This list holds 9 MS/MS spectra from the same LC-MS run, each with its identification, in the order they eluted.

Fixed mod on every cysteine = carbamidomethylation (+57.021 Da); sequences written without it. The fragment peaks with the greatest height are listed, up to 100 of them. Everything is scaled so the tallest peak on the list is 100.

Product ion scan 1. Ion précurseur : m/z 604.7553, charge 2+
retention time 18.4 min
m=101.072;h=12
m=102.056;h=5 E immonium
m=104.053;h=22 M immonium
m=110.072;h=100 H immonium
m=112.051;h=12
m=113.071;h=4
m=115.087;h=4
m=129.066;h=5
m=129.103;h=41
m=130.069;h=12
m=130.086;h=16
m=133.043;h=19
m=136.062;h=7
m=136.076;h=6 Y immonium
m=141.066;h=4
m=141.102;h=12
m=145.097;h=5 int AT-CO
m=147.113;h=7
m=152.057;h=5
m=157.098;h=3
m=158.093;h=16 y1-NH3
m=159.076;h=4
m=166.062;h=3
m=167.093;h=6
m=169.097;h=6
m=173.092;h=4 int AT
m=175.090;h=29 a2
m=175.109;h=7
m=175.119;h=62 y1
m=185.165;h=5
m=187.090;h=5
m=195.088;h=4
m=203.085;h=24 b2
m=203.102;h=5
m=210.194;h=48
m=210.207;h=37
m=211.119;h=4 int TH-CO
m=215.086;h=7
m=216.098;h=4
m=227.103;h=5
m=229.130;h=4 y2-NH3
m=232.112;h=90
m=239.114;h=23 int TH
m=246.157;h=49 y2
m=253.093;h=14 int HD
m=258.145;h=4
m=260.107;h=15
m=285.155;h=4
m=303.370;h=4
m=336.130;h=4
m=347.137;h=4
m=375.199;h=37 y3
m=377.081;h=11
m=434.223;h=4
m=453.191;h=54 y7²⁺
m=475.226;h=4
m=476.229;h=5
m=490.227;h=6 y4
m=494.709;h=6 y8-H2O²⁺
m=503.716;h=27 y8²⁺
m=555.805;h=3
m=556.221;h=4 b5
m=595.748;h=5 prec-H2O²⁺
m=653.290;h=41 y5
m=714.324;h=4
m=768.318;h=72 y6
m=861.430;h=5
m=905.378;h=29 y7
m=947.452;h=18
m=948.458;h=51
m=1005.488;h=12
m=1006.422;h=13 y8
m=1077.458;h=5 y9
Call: MATHDYDEAR
Match probability: 99%

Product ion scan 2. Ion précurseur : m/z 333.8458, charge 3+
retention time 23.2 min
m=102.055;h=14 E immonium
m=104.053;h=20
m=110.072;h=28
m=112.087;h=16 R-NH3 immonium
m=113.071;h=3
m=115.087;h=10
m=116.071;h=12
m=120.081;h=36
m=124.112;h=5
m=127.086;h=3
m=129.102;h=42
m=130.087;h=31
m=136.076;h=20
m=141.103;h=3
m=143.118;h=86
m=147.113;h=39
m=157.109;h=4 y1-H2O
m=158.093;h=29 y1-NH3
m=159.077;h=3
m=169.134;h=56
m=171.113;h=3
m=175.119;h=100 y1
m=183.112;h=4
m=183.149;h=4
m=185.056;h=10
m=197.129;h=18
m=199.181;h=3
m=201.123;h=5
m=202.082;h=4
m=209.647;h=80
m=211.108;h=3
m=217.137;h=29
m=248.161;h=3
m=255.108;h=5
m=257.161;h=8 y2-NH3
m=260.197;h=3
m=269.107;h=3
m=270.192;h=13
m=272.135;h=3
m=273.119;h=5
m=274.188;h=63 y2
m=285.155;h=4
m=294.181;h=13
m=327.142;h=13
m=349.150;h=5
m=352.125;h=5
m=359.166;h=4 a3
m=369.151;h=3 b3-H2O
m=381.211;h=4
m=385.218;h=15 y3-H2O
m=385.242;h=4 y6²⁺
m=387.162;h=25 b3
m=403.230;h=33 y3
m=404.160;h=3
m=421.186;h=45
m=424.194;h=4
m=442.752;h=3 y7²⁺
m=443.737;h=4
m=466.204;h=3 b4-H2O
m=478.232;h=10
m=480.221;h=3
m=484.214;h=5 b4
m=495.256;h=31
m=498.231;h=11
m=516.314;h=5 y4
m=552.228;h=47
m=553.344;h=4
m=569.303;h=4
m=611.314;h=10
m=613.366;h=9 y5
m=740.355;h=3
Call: DDRPLEVR
Match probability: 99%

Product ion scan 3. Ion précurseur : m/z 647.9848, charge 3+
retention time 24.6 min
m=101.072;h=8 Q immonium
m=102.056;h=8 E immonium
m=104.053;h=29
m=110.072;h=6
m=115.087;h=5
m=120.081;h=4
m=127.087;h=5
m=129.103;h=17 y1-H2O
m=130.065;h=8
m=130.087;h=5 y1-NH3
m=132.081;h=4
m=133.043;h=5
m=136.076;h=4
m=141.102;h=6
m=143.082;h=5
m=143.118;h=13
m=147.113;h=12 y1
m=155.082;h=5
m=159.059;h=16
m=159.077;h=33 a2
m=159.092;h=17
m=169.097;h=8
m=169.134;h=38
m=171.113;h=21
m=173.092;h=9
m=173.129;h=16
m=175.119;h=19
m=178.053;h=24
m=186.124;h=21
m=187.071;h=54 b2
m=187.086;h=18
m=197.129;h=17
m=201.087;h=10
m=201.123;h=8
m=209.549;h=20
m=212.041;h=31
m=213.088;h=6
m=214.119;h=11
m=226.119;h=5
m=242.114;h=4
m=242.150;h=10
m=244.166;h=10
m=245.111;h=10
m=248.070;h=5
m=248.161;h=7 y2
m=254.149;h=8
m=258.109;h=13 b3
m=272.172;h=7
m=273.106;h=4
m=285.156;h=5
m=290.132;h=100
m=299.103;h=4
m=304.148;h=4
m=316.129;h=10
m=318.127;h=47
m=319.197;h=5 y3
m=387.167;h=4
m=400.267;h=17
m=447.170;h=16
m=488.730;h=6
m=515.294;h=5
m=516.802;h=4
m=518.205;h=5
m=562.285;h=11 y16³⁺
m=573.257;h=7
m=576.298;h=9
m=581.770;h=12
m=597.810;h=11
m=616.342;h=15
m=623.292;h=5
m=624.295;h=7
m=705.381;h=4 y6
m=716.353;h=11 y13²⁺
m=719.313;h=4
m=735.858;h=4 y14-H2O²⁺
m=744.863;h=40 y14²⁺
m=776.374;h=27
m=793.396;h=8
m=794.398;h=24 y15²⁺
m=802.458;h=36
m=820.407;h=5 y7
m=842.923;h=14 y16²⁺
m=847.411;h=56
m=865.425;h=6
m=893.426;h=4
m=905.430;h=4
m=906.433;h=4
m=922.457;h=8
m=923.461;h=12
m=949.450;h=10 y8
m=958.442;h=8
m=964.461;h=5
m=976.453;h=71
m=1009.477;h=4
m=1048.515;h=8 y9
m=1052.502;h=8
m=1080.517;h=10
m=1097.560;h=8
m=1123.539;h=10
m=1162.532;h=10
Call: DAAPVGPSAQVEDKEEATK
Match probability: 99%

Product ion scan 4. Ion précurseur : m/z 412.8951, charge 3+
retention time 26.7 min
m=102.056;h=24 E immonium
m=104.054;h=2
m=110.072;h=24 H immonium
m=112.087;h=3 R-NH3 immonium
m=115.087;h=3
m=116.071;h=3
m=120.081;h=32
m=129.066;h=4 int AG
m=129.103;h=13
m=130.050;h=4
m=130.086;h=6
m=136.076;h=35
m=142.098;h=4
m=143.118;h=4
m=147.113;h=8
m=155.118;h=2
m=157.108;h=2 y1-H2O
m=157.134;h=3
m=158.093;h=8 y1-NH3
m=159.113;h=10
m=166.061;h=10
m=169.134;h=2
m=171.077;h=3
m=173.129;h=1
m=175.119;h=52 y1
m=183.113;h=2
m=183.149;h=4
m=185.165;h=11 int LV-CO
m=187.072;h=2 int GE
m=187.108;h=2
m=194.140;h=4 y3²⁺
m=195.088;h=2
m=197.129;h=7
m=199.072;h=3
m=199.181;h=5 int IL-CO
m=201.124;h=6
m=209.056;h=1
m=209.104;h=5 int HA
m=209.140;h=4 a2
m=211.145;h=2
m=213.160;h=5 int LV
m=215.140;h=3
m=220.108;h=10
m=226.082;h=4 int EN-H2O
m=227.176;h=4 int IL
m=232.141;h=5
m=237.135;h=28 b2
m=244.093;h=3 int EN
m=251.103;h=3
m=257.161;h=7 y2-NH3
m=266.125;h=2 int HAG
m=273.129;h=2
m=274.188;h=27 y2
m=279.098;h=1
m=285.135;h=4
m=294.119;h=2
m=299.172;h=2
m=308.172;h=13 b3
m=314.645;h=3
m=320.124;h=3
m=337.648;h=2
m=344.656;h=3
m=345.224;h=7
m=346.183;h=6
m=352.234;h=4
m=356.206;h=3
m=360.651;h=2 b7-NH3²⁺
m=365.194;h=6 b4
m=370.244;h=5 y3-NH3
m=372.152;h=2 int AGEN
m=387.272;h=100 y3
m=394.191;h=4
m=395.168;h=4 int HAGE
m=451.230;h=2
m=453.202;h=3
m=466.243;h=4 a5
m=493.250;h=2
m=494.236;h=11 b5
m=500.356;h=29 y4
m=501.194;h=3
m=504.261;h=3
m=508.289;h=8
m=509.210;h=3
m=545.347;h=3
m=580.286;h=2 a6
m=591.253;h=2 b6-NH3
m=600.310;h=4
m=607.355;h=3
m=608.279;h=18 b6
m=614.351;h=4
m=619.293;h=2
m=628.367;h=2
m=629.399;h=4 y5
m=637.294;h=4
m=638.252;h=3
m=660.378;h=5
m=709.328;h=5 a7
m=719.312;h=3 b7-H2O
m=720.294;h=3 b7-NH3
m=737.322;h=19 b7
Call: VHAGENEILVR
Match probability: 99%

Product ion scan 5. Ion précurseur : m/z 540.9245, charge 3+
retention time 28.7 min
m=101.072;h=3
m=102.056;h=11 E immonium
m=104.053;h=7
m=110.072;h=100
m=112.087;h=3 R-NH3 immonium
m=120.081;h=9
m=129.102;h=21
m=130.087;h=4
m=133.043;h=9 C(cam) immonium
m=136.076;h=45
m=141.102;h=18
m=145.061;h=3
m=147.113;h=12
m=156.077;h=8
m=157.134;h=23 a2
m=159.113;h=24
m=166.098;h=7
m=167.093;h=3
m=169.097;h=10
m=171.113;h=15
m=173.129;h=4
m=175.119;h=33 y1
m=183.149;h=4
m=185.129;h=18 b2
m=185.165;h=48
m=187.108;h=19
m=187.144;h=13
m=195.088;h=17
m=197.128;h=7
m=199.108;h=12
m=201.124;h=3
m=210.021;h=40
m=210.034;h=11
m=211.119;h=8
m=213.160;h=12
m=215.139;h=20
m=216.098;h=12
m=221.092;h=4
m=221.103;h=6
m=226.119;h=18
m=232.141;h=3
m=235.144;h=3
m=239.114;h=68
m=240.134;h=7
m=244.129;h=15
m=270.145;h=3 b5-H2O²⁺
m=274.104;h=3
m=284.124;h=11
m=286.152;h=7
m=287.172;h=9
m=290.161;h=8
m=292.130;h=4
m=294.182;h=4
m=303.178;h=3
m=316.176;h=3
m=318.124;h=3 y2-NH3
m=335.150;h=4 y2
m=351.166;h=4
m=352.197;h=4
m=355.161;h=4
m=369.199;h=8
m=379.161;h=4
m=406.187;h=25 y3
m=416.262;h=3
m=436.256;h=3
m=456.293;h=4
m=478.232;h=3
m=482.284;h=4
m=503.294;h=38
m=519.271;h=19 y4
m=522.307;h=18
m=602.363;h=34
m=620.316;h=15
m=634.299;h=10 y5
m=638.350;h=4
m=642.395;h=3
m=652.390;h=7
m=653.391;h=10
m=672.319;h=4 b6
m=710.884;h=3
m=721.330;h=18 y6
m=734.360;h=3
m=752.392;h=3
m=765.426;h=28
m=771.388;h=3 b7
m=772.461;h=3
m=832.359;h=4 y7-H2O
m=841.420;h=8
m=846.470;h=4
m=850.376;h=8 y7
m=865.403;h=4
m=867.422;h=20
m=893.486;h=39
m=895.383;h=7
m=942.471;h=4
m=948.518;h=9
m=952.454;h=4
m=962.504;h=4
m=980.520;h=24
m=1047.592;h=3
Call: LAEKDDVESDLACR
Match probability: 90%

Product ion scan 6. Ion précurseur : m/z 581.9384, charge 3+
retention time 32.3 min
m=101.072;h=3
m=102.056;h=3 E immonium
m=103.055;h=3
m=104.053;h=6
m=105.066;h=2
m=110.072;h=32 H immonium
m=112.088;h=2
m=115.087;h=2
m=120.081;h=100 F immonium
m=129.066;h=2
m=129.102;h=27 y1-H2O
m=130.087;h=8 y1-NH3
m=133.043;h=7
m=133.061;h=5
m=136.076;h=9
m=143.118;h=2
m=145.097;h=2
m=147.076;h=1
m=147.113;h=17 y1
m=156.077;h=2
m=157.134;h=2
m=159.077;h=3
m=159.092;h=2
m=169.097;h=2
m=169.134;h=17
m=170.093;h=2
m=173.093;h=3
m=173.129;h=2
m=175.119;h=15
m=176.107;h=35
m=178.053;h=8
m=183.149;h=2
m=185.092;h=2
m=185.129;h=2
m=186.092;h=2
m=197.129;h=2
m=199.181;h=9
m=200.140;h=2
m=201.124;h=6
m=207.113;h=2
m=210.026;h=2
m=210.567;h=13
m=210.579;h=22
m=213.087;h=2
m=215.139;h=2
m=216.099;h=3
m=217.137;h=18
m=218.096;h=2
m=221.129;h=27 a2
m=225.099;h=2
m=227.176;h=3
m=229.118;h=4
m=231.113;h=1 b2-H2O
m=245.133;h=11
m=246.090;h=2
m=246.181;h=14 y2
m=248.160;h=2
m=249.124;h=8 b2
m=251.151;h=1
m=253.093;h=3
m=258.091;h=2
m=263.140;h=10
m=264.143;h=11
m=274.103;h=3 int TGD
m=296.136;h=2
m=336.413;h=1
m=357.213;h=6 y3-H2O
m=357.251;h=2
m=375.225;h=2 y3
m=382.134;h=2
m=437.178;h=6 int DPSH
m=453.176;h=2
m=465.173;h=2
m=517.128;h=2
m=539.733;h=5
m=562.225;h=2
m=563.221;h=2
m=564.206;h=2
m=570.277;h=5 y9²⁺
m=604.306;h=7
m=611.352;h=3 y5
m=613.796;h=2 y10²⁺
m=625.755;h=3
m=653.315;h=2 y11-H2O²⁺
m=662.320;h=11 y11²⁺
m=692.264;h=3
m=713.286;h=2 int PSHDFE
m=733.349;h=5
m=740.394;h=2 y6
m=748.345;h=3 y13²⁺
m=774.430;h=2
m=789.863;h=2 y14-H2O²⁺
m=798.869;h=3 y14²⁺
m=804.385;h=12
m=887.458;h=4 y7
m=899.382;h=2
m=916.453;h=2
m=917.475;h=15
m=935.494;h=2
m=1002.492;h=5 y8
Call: FTGDPSHDFEHVEVK
Match probability: 99%

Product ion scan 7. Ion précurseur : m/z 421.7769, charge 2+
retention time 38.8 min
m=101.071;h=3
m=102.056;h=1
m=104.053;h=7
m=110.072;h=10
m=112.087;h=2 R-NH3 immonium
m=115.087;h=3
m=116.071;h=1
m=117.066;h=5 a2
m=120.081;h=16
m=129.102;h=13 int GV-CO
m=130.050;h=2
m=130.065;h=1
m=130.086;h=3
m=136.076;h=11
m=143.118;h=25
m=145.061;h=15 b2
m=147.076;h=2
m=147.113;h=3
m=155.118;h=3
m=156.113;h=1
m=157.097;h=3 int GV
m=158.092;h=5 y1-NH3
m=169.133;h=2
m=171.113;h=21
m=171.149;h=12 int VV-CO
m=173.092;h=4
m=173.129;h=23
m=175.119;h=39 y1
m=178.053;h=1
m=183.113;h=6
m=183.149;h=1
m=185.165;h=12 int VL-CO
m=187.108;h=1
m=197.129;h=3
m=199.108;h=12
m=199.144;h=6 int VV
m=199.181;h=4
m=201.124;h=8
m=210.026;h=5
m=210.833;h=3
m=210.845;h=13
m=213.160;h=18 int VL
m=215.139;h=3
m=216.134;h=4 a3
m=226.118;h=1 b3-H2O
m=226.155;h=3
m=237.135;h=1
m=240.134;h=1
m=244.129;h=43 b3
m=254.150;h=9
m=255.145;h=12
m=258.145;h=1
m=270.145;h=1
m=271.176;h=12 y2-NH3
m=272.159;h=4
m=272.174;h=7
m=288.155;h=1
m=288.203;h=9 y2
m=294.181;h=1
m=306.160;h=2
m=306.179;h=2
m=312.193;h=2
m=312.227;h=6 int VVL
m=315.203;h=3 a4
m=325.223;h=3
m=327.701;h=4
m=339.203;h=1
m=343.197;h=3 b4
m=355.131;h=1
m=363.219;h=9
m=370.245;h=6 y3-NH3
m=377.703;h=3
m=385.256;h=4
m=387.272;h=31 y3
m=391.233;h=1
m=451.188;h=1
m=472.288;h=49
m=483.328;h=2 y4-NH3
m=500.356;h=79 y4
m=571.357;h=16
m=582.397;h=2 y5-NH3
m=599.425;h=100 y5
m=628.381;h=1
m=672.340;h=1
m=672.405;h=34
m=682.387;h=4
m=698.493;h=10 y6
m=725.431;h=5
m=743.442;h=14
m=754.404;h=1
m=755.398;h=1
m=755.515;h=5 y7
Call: SGVVLVLR
Match probability: 99%

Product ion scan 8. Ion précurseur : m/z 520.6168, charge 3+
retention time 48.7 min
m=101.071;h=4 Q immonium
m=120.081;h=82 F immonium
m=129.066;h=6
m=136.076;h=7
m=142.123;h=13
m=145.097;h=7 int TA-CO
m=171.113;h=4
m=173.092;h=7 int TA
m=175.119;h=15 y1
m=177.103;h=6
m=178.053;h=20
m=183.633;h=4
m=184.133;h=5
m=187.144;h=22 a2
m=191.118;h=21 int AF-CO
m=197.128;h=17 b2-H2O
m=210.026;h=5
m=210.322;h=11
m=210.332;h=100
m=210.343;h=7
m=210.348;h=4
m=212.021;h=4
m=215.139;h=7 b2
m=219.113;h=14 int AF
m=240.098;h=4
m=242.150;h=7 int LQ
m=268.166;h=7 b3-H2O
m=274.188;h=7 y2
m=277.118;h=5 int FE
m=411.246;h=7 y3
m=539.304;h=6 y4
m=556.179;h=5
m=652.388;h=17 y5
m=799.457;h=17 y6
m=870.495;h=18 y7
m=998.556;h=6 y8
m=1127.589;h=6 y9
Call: ITAFEQAFLQHVR
Match probability: 99%

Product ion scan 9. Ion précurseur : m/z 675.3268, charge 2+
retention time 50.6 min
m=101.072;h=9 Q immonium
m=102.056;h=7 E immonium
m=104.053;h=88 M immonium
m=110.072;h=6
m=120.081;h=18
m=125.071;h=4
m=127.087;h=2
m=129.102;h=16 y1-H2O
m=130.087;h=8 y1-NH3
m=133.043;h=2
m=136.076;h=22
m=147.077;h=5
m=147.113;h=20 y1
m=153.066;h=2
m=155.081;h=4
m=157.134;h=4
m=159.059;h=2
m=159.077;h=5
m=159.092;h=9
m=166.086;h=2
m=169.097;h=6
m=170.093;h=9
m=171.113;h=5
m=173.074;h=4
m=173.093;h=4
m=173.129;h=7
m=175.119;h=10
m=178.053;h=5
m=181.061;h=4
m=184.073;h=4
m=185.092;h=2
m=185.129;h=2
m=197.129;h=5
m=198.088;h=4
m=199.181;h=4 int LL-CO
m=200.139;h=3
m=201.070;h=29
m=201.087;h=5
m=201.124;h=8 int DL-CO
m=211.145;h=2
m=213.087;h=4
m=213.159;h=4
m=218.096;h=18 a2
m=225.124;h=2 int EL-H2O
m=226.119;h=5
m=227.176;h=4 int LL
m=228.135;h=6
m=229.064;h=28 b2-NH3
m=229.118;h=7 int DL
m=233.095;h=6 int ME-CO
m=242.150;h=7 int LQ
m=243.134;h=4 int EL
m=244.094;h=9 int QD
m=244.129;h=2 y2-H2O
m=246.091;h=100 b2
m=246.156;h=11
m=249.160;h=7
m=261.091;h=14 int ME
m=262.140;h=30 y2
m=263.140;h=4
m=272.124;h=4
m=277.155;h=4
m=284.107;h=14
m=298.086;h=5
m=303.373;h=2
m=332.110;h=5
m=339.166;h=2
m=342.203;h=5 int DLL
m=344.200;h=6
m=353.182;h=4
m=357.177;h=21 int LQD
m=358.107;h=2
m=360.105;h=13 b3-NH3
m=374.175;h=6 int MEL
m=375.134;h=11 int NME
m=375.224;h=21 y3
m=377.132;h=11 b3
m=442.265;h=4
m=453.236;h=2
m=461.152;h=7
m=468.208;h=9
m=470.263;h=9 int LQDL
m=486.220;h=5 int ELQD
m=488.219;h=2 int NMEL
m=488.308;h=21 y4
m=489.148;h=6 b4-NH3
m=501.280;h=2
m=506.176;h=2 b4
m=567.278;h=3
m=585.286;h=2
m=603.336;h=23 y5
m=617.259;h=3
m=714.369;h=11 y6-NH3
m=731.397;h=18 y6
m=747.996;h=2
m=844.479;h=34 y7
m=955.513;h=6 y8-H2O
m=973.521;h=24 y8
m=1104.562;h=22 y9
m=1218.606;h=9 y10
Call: MNMELQDLLDK
Match probability: 99%

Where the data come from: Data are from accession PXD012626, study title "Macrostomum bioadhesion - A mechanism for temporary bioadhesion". Material from Macrostomum lignano was analysed. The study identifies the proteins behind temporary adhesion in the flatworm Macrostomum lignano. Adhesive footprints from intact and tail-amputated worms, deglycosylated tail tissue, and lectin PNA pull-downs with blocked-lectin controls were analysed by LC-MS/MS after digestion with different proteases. Recorded for this sample: strain: DV1; material: tail tissue; extract: deglycosylated. Digested with trypsin. Instrument and fragmentation method: Q Exactive, HCD.